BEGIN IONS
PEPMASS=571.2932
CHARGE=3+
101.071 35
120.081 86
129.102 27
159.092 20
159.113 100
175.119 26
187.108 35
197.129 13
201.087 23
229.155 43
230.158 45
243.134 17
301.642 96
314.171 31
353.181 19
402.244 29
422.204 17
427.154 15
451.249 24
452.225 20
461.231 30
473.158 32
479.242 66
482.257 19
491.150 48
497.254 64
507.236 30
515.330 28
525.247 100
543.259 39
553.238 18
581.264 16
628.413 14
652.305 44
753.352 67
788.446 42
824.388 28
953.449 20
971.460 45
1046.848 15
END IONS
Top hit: SVLEALQFATAEYNR (confident)
Modifications: none
Molecular formula: C76H118N20O25
Matched intensity: 39%
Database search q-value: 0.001
Measured neutral mass: 1710.858 Da
Fragment annotation: a2 at 159.113 | immonium F at 120.081 | y6 at 753.352 | y8 at 971.460 | y5 at 652.305 | immonium Q at 101.071 | b2 at 187.108 | int(LEA) at 314.171 | y7 at 824.388 | y1 at 175.119 | y3 at 452.225 | y8-H2O at 953.449 | b5-H2O at 482.257 | y4 at 581.264

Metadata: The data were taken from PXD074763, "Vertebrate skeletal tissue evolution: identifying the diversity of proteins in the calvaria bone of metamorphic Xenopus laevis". Sample origin: Xenopus laevis. Sample details: material: calvaria bone (frontoparietal); time: stage NF60 (metamorphic tadpole). Cleaved with trypsin. The mass spectrometer used for acquisition was Q Exactive HF-X. The software merged each recognised isotope cluster into one peak at charge 1.